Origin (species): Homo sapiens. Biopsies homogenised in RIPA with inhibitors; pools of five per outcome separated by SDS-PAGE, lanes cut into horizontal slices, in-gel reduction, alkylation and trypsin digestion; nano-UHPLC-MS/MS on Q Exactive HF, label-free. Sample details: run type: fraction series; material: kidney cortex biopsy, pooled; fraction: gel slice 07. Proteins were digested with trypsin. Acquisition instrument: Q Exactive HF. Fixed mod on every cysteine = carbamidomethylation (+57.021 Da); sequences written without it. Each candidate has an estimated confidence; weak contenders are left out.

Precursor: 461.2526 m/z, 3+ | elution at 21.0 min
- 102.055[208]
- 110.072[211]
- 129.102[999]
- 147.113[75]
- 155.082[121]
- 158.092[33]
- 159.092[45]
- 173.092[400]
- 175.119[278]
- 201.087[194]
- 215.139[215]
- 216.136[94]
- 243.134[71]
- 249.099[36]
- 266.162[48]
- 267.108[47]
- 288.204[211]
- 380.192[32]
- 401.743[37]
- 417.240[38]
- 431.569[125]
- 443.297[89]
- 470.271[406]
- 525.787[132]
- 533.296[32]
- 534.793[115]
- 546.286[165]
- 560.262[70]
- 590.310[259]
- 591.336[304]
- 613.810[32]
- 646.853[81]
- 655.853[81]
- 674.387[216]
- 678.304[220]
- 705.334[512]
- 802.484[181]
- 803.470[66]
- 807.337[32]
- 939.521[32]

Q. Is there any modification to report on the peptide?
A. No reportable modification.

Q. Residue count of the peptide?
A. Residue count: 11.

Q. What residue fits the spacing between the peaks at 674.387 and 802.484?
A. For a gap of 128.097, the match is lysine (K), with residue mass 128.095.

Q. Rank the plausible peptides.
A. AEIEHKKEELR, 99%

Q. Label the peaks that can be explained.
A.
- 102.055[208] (immonium E)
- 110.072[211] (immonium H)
- 129.102[999] (unassigned)
- 147.113[75] (unassigned)
- 155.082[121] (unassigned)
- 158.092[33] (y1-NH3)
- 159.092[45] (unassigned)
- 173.092[400] (a2)
- 175.119[278] (y1)
- 201.087[194] (b2)
- 215.139[215] (EI-CO internal)
- 216.136[94] (unassigned)
- 243.134[71] (EI internal)
- 249.099[36] (EH-H2O internal)
- 266.162[48] (HK internal)
- 267.108[47] (EH internal)
- 288.204[211] (y2)
- 380.192[32] (IEH internal)
- 401.743[37] (y6^2)
- 417.240[38] (y3)
- 431.569[125] (unassigned)
- 443.297[89] (unassigned)
- 470.271[406] (y7^2)
- 525.787[132] (y8-H2O^2)
- 533.296[32] (unassigned)
- 534.793[115] (y8^2)
- 546.286[165] (y4)
- 560.262[70] (unassigned)
- 590.310[259] (unassigned)
- 591.336[304] (y9^2)
- 613.810[32] (unassigned)
- 646.853[81] (y10-H2O^2)
- 655.853[81] (y10^2)
- 674.387[216] (y5)
- 678.304[220] (unassigned)
- 705.334[512] (unassigned)
- 802.484[181] (y6)
- 803.470[66] (unassigned)
- 807.337[32] (unassigned)
- 939.521[32] (unassigned)

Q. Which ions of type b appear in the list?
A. b2.

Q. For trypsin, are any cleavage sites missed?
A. The sequence shows 2: after K6 and K7.